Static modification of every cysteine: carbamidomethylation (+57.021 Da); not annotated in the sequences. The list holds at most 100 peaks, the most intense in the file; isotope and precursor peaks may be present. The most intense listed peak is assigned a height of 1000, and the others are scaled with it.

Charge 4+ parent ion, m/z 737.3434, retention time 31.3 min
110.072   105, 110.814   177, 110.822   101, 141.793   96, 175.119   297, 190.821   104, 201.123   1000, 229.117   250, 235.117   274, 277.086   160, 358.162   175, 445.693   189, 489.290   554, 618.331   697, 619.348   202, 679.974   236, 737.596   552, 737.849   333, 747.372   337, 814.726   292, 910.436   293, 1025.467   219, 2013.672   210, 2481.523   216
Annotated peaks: 110.072 is imm H, 175.119 is y1, 201.123 is a2, 229.117 is b2, 235.117 is internal PH, 277.086 is internal EM[+15.9949], 358.162 is b3, 489.290 is y3, 618.331 is y4, 747.372 is y5, 814.726 is y19^3, 910.436 is y6, 1025.467 is y7
Putative IDs:
1. VEEM[+15.9949]PHKPQKDEDLTQDYEEWKR [90%]
Modifications: oxidation on M4 | Elemental formula: C127H192N34O45S | Calculated mass: 2945.3502 Da | Share of listed intensity explained: 66% | Bond coverage: 9 of 22 | Source protein: Origin recognition complex subunit 6 (ORC6, Q9Y5N6) | Species: Homo sapiens | Stretches of unproven order: V1-E2, P5-Q16, W21-K22

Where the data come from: The sample derives from Homo sapiens. Proteolysis: trypsin. Fragmentation technique: HCD.